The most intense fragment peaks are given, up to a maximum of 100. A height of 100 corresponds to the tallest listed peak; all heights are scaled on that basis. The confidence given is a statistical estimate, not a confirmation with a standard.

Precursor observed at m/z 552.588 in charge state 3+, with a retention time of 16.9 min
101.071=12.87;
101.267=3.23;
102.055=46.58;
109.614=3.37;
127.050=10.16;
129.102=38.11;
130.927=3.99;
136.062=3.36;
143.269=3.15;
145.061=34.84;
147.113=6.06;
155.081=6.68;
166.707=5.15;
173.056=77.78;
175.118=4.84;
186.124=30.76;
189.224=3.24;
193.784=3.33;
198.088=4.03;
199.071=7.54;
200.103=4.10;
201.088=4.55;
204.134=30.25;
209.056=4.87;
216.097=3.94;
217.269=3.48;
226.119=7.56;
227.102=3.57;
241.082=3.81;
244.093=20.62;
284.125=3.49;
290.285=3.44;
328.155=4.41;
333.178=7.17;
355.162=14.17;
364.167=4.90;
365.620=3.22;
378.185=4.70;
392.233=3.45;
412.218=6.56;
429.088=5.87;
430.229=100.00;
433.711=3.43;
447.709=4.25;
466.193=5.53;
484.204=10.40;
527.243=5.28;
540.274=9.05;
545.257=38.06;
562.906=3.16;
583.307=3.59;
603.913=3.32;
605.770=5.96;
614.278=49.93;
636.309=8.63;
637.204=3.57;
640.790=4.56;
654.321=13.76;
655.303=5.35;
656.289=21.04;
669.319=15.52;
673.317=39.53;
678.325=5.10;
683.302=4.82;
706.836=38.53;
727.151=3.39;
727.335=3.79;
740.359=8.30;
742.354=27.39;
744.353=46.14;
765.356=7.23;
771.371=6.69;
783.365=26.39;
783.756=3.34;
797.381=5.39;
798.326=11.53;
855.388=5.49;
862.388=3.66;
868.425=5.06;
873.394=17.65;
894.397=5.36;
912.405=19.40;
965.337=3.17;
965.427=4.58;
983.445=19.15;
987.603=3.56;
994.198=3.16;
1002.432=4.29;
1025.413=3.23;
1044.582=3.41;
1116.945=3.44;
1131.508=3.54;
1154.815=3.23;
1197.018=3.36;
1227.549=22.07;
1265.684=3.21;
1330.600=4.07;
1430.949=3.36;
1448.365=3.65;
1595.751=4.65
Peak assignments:
ion	m/z
y1 +K	147.113
y2 +G	204.134
y3 +E	333.178
y4 +P	430.229
y5 +D	545.257
y6 +Q	673.317
y7 +A	744.353
y8 +E	873.394
y9 +E	1002.432
y12 +PGA	1227.549
y12(2+)	614.278
y13(2+) +K	678.325
y14(2+) +G	706.836
y15(2+) +A	742.354
b2 +DG	173.056
b3 +A	244.093
b8	654.321
b9 +E	783.365
b10 +E	912.405
b11 +A	983.445
y1-18	129.102
y2-18	186.124
y4-18	412.218
y5-18	527.243
y6-18	655.303
y6-17	656.289
y6-18(2+)	328.155
y7-17(2+)	364.167
y8-18	855.388
y12-17(2+)	605.770
y13-18(2+)	669.319
b8-18	636.309
b9-18	765.356
b10-18	894.397
b11-18	965.427
a2	145.061
a3	216.097
PG internal	155.081
AQ internal	200.103
AE internal	201.088
PGA internal	226.119
PE internal	227.102
PEG internal	284.125
PGAE internal	355.162
PGAEE internal	484.204
immonium Q	101.071
immonium E	102.055
Proposed peptide: DGAGKPGAEEAQDPEGK
ID confidence: almost certain, 99%
Mods: none
Measured neutral mass: 1654.742 Da

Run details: Sample origin: Homo sapiens. The sample: clinical group: histologically normal; time: adult; material: adrenal gland; extract: basic reversed-phase peptide fractionation; method: basic reversed-phase fractionation, LTQ Orbitrap Velos; fraction: 15. Frag. method: HCD.